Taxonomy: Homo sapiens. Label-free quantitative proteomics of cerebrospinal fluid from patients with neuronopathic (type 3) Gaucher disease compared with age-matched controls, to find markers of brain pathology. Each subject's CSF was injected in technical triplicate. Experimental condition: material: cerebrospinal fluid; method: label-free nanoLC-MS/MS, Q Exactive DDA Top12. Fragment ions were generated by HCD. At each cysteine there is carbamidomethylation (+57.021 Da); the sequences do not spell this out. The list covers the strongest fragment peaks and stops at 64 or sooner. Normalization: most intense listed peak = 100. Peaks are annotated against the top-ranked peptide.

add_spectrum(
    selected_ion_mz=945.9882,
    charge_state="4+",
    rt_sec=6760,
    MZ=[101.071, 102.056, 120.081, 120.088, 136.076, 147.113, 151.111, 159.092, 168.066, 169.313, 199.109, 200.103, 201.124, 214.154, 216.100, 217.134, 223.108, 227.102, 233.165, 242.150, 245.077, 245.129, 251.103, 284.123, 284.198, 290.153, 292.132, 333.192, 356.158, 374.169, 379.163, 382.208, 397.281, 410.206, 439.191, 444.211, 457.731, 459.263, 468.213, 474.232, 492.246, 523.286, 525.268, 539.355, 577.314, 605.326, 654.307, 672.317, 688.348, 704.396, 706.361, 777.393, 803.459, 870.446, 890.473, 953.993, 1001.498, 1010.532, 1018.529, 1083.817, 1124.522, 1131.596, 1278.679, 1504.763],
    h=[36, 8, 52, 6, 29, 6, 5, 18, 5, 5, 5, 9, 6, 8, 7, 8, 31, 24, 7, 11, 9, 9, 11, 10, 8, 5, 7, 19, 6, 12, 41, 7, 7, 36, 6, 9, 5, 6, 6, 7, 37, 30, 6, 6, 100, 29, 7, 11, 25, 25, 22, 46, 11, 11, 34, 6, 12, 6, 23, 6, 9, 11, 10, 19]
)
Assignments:
y4	577.31
immonium F	120.08
y6	777.39
b3	379.16
b4	492.25
immonium Q	101.07
y7	890.47
a2	223.11
immonium Y	136.08
b5	605.33
b6	704.40
y5-H2O	688.35
int(PE)	227.10
y8	1018.53
y5	706.36
y2	333.19
y12	1504.76
immonium W	159.09
int(PEF)	374.17
y8-NH3	1001.50
int(QL)	242.15
b2	251.10
b7	803.46
y10	1278.68
int(PF)	245.13
int(VENT)	444.21
int(AQ)	200.10
immonium E	102.06
int(PF-CO)	217.13
int(QL-CO)	214.15
int(YQ)	292.13
int(NT)	216.10
b4-H2O	474.23
y1	147.11
int(PEF-H2O)	356.16
int(TV)	201.12
int(PE-CO)	199.11
Sequence: SYQLLVVENTVEVAQFINNNPEFLQLAEPFWK with an M+1 precursor, probability 75% or SYQLLVVEN(+0.98)TVEVAQFINNNPEFLQLAEPFWK, probability 5%
Protein's organism: Homo sapiens
Neutral mass: 3779.924 Da (M+1 peak)